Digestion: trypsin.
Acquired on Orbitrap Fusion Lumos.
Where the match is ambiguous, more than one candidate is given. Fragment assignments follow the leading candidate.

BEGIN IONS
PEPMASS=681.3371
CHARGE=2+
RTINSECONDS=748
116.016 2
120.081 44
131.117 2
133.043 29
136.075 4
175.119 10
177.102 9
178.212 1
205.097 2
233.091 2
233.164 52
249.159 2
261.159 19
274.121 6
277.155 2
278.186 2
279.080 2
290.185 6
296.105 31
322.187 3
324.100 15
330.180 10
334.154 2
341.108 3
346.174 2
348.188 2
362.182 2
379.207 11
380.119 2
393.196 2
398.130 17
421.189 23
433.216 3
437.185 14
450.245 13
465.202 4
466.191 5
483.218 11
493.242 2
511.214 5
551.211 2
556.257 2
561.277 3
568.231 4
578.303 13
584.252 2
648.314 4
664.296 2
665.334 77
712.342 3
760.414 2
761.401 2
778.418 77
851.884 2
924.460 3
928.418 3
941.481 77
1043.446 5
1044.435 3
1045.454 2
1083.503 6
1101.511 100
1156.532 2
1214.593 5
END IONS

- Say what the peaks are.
  y1 175.119
y2 322.187
y3 379.207
y4 450.245
y5 578.303
y6 665.334
y7 778.418
y8 941.481
y9 1101.511
y10 1214.593
b2 261.159
b3 421.189
b4 584.252
y3-NH3 362.182
y4-NH3 433.216
y5-NH3 561.277
y6-NH3 648.314
y7-H2O 760.414
y8-NH3 924.460
y9-H2O 1083.503
a2 233.164
a3 393.196
a4 556.257
internal GF-CO 177.102
internal GF 205.097
internal YL-CO 249.159
internal LC(+57.02) 274.121
internal YL 277.155
internal C(+57.02)Y-CO 296.105
internal C(+57.02)Y 324.100
internal LC(+57.02)Y 437.185
F immonium 120.081
C(cam) immonium 133.043
Y immonium 136.075

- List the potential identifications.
  FLC(+57.02)YLSQAGFR, probability 0.99